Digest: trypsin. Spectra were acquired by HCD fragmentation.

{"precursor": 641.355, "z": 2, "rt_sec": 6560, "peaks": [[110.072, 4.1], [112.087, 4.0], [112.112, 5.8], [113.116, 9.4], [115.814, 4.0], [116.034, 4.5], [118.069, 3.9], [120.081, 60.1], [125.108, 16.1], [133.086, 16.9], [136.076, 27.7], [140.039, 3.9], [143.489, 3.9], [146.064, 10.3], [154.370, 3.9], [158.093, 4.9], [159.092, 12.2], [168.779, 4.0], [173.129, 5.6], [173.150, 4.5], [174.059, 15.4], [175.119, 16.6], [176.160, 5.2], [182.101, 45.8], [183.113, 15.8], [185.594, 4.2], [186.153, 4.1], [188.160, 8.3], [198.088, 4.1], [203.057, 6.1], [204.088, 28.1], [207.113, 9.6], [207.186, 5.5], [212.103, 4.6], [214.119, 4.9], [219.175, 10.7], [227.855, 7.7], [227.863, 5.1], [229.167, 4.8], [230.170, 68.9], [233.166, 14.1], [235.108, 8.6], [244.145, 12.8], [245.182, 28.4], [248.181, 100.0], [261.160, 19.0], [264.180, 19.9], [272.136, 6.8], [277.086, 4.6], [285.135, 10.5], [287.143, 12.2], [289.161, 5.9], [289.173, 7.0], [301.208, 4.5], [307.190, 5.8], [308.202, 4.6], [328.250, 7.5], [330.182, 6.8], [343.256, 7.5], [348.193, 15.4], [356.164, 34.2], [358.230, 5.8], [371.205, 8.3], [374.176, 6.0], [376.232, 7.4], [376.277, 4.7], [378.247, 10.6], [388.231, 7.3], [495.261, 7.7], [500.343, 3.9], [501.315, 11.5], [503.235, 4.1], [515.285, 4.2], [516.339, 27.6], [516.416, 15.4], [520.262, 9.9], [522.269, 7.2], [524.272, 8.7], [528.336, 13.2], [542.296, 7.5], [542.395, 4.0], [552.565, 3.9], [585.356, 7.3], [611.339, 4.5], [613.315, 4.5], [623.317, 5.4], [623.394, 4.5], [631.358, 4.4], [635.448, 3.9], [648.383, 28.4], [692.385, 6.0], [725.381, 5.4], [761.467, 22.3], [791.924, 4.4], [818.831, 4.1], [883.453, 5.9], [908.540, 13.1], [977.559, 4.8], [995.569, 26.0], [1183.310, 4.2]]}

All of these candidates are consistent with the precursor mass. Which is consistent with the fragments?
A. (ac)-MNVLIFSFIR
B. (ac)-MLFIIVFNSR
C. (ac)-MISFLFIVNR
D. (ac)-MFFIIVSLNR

Choice C, (ac)-MISFLFIVNR. Matched b and y fragment ions: 2 for A, 4 for B, 11 for C and 3 for D.

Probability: 0.99
Fragment matches: imm R-NH3 (112.09), imm F (120.08), a1 (146.06), y1-NH3 (158.09), b1 (174.06), y1 (175.12), y2-NH3 (272.14), b2 (287.14), y2 (289.16), int ISF-H2O (330.18), int ISF (348.19), b3-H2O (356.16), y3-NH3 (371.21), b3 (374.18), y3 (388.23), int SFLF (495.26), y4 (501.32), b4-H2O (503.24), y5-NH3 (631.36), y5 (648.38), y6 (761.47), y7 (908.54), y8-H2O (977.56), y8 (995.57)